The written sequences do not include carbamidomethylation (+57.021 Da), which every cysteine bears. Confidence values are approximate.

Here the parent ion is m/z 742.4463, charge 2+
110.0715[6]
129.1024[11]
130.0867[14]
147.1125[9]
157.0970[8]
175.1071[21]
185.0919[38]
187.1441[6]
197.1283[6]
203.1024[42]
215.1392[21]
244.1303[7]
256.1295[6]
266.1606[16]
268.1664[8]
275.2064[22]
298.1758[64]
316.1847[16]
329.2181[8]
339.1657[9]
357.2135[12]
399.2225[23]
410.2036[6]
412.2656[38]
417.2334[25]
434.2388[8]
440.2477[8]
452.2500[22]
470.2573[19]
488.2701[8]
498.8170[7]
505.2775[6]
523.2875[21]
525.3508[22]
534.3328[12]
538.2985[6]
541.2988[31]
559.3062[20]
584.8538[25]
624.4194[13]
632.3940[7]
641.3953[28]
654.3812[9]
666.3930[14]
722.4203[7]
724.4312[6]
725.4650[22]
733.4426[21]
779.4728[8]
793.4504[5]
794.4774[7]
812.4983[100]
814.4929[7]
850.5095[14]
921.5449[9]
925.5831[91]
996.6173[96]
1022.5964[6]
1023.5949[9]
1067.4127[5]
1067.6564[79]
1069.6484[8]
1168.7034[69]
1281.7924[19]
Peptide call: TTLTAAISTVLHKK
Match confidence: 0.99
Monoisotopic mass: 1482.8770 Da
Matched intensity: 84%
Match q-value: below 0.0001
Organism: Bacillus atrophaeus
Stretches of unproven order: none
Annotated peaks: y7+ = 812.50, y9+ = 996.62, y8+ = 925.58, y10+ = 1067.66, y11+ = 1168.70, b3-H2O+ = 298.18, b2+ = 203.10, b2-H2O+ = 185.09, y3+ = 412.27, b6-H2O+ = 541.30, y12++ = 641.40, y11++ = 584.85, b4+ = 417.23, b4-H2O+ = 399.22, y4+ = 525.35, y6+ = 725.47, y2+ = 275.21, a2+ = 175.11, precursor-H2O++ = 733.44, TL internal = 215.14, b6+ = 559.31, y12+ = 1281.79, b5-H2O+ = 470.26, HK internal = 266.16, b3+ = 316.18, y1-NH3+ = 130.09, y5+ = 624.42, y10++ = 534.33, LTAA internal = 357.21, y1-H2O+ = 129.10, b7-H2O+ = 654.38, y1+ = 147.11, b5+ = 488.27, y9++ = 498.82, y7-H2O+ = 794.48, y12-H2O++ = 632.39, TAA internal = 244.13, TL-H2O internal = 197.13, immonium H = 110.07, TL-CO internal = 187.14

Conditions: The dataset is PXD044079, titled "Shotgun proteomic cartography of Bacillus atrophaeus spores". Sample origin: Bacillus atrophaeus ATCC 9372. The sample: strain: ATCC 9372; material: spores; extract: SDS-PAGE single band, trypsin digest. Protease used: trypsin. Data acquired on Q Exactive HF.